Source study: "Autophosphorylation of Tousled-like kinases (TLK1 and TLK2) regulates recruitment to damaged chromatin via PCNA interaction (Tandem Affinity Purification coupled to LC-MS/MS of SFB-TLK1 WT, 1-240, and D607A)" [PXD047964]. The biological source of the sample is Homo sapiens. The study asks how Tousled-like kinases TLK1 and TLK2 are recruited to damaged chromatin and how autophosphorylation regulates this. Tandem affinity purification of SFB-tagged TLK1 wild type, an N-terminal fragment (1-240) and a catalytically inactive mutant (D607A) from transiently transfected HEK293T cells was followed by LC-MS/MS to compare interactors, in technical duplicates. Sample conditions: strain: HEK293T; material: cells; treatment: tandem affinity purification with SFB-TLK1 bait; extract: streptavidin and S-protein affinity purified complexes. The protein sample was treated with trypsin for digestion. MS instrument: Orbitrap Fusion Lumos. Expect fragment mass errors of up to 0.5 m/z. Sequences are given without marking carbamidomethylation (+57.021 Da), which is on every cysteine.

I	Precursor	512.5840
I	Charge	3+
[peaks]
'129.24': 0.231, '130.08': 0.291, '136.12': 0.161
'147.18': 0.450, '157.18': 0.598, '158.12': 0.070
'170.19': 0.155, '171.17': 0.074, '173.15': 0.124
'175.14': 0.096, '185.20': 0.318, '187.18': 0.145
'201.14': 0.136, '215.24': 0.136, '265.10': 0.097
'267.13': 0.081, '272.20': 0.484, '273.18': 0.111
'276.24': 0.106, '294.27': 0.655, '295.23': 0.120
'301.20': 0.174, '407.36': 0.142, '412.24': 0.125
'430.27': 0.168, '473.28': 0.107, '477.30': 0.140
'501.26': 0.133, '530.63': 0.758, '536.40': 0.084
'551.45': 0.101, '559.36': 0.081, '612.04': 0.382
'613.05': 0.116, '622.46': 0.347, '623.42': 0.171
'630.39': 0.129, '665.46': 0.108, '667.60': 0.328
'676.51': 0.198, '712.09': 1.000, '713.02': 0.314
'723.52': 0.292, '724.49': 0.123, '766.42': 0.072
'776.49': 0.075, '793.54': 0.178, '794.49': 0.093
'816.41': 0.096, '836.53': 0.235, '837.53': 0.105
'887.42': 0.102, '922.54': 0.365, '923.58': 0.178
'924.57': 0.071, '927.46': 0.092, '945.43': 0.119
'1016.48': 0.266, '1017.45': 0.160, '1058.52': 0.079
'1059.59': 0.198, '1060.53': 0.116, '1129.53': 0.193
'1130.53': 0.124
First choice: LAEYHEQEEIFK
ID confidence: very high
Modified residues: none
Monoisotopic mass: 1534.7304 Da
Error: -0.1 ppm
Bond coverage: 11 of 11
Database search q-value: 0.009
Observed mass: 1534.730 Da
Stretches of unproven order: none
Identified fragments: y1 +K = 147.18, y2 +F = 294.27, y3 +I = 407.36, y4 +E = 536.40, y5 +E = 665.46, y6 +Q = 793.54, y7 +E = 922.54, y8 +H = 1059.59, y8^2 = 530.63, y9^2 +Y = 612.04, y10^2 +E = 676.51, y11^2 +A = 712.09, b2 +LA = 185.20, b4 +EY = 477.30, b9 = 1129.53, y2-H2O = 276.24, y6-NH3 = 776.49, a2 = 157.18, immonium Y = 136.12, y6 isotope = 794.49, y7 isotope = 923.58, y8 isotope = 1060.53, b9 isotope = 1130.53